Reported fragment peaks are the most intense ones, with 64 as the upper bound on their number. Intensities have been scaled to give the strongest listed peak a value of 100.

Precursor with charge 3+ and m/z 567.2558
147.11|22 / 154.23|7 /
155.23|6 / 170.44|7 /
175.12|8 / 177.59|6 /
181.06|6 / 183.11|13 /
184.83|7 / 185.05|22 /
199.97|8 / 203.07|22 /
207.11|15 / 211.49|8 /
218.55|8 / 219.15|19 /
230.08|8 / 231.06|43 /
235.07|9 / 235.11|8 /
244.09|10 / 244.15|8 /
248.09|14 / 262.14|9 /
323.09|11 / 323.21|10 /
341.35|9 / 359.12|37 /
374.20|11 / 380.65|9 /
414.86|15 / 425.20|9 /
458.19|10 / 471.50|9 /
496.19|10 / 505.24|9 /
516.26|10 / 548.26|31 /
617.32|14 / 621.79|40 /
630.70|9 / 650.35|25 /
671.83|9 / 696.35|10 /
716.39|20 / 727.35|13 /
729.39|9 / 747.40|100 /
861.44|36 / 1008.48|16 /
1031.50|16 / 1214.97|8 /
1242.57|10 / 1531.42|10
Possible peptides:
- DDQVFSM[Oxidation]NPPKYDK | near certain, 99%
PTMs: oxidation on M7 | Formula: C74H110N18O26S | Theoretical neutral mass: 1698.7559 Da | Precursor mass error: -6.1 ppm | Bonds covered: 11 of 13 | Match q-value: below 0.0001 | Residues the ladder does not order: P10-K11
Matched peaks: 147.11: y1 | 203.07: a2 | 207.11: internal-FS-CO | 231.06: b2 | 235.07: internal-SM[Oxidation] | 235.11: internal-FS | 244.09: internal-DQ | 262.14: y2 | 323.21: internal-PPK | 359.12: b3 | 374.20: y6^2 | 425.20: y3 | 458.19: b4 | 516.26: y9-CH4SO^2 | 548.26: y9^2 | 621.79: y10^2 | 650.35: y5 | 729.39: y6-H2O | 747.40: y6 | 861.44: y7 | 1008.48: y8 | 1031.50: y9-CH4SO | 1242.57: y10

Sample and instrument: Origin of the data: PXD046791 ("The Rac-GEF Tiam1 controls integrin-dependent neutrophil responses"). The sample originates from Mus musculus. The sample: material: neutrophils; treatment: fMLP; bait GST-Rac1-G15A; extract: GST-Rac1-G15A pull-down, high-pH reversed-phase fractions. The sample was digested using trypsin. The measurements used Orbitrap Fusion Lumos as the mass spectrometer and HCD for fragmentation.